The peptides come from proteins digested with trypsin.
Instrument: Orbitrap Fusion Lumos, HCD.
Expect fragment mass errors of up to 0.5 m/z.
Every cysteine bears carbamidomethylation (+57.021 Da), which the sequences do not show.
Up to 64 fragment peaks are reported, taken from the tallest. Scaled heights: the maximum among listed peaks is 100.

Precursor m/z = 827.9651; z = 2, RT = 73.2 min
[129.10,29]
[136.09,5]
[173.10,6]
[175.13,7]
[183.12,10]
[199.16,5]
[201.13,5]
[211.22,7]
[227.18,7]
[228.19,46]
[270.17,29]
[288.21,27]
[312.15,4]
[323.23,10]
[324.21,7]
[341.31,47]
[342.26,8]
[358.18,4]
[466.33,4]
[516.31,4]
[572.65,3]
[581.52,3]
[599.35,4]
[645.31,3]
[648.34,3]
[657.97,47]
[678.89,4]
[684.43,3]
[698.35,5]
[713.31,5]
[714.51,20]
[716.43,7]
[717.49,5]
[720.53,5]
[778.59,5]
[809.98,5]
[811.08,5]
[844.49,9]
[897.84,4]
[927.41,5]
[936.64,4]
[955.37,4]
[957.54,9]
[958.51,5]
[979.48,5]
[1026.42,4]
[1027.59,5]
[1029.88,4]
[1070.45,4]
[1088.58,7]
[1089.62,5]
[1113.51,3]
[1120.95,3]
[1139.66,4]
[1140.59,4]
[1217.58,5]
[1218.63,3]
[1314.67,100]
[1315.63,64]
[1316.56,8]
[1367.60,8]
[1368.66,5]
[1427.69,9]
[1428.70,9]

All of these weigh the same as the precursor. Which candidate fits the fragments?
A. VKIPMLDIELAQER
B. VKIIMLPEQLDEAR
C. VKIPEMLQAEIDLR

(C)
Count of matched b and y ions: 9 for A, 11 for B and 21 for C.

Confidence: 99%
Fragment matches:
175.13: y1 +R
288.21: y2 +L
516.31: y4 +ID
645.31: y5 +E
716.43: y6 +A
844.49: y7 +Q
957.54: y8 +L
1088.58: y9 +M
1217.58: y10 +E
1314.67: y11 +P
657.97: y11^2
1427.69: y12 +I
714.51: y12^2
778.59: y13^2 +K
228.19: b2 +VK
341.31: b3 +I
1139.66: b10
1367.60: b12 +ID
270.17: y2-H2O
211.22: b2-NH3
323.23: b3-H2O
958.51: y8 isotope
1089.62: y9 isotope
1218.63: y10 isotope
1315.63: y11 isotope
1368.66: b12 isotope
1428.70: y12 isotope